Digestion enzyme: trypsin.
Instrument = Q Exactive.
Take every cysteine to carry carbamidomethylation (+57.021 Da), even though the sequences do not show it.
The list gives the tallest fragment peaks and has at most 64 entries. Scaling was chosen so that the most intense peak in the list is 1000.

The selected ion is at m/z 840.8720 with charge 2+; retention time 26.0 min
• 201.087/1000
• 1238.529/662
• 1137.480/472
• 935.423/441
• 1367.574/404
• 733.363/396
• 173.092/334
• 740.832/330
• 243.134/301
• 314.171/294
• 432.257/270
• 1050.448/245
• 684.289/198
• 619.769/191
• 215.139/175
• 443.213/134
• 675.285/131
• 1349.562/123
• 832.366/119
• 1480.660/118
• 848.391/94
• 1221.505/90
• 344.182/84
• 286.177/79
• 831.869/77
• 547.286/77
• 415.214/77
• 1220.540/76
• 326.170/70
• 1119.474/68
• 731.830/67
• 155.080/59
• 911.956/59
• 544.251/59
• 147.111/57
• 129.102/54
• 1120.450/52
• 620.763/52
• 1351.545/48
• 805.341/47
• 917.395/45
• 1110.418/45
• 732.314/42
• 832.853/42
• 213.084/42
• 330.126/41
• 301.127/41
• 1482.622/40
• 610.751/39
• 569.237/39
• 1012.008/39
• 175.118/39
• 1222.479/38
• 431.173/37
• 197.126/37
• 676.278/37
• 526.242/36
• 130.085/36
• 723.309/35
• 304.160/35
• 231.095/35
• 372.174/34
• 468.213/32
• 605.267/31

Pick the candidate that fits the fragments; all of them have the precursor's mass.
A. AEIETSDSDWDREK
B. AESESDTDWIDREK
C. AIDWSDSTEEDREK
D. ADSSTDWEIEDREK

Select A (AEIETSDSDWDREK).

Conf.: 99%
Ion assignments: 147.111 is y1, 432.257 is y3, 547.286 is y4, 733.363 is y5, 848.391 is y6, 935.423 is y7, 468.213 is y7 2+, 1050.448 is y8, 1137.480 is y9, 1238.529 is y10, 619.769 is y10 2+, 1367.574 is y11, 684.289 is y11 2+, 1480.660 is y12, 740.832 is y12 2+, 201.087 is b2, 314.171 is b3, 443.213 is b4, 129.102 is y1-H2O, 130.085 is y1-NH3, 1119.474 is y9-H2O, 1120.450 is y9-NH3, 1221.505 is y10-NH3, 1349.562 is y11-H2O, 675.285 is y11-H2O 2+, 731.830 is y12-H2O 2+, 732.314 is y12-NH3 2+, 173.092 is a2, 286.177 is a3, 831.869 is p-H2O 2+, 832.366 is p-NH3 2+, 215.139 is int EI-CO, 243.134 is int EI, 326.170 is int IET-H2O, 344.182 is int IET, 372.174 is int EIE